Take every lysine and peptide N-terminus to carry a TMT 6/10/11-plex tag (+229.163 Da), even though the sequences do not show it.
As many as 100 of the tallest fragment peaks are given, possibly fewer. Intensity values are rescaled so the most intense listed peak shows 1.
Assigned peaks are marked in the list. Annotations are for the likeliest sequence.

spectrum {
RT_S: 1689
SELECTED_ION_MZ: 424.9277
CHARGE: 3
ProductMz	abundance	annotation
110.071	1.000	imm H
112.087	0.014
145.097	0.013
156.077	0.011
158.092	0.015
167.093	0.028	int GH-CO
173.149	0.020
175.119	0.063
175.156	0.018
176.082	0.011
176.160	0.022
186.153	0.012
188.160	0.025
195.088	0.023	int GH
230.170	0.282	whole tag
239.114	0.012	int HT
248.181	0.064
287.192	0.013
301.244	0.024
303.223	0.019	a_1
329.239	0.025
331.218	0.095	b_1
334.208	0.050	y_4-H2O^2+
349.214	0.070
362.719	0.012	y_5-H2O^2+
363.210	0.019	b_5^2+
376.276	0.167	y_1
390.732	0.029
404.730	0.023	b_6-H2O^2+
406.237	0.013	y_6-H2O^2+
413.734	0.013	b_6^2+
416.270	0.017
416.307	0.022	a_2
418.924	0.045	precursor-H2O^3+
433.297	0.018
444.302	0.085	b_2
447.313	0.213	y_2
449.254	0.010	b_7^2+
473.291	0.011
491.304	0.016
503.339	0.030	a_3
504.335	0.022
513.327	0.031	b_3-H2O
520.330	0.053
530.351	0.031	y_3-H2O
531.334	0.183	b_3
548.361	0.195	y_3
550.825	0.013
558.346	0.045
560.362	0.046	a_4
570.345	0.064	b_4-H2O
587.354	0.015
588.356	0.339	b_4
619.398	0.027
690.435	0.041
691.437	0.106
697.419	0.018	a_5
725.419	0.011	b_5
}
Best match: TLSGHTAK
Certainty: 0.99
Alternative assignments: n/a
Modifications: only the fixed ones
Elemental formula: C50[13C]8H99N13[15N]2O16
Mass error: +0.7 ppm
Explained intensity: 79%
Bond coverage: 7 of 7
Source protein: Gem-associated protein 5 (GEMIN5, Q8TEQ6)
Position in protein: 634-641
Organism: Homo sapiens
Observed mass: 1271.761 Da
Order taken from the database: none

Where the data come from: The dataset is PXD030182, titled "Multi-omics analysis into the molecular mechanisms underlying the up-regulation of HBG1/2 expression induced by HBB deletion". Origin (species): Homo sapiens. Conditions of this sample: strain: HUDEP2; material: cells; mixed conditions: wild type and HBB knockout. Digestion enzyme: trypsin. The instrument was LTQ Orbitrap, and the fragmentation method was HCD.